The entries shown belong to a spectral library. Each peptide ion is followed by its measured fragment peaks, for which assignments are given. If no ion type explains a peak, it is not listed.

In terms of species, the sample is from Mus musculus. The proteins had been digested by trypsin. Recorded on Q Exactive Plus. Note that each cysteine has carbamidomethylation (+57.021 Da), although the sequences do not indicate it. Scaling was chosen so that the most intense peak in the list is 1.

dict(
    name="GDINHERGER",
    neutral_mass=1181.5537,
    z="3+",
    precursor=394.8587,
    peak_list=[(84.045,0.04,"immonium E-H2O"),(86.097,1.00,"immonium L/I"),(88.040,0.05,"immonium D"),(110.072,0.21,"immonium H"),(112.088,0.07,"immonium R-NH3"),(145.061,0.15,"a2"),(158.093,0.02,"y1-NH3"),(173.056,0.11,"b2"),(175.120,0.26,"y1"),(228.135,0.02,"internal IN"),(252.109,0.05,"internal NH"),(259.146,0.02,"y4++"),(314.667,0.01,"y5-H2O++"),(323.667,0.07,"y5++"),(361.185,0.06,"y3"),(381.150,0.02,"internal NHE"),(383.687,0.02,"y6-NH3++"),(392.198,0.16,"y6++"),(440.706,0.12,"y7-NH3++"),(449.219,0.49,"y7++"),(505.762,0.26,"y8++"),(517.285,0.02,"y4"),(537.248,0.01,"b5"),(563.272,0.05,"y9++"),(629.301,0.06,"y5-NH3")]
)
Confidence in the match: 99%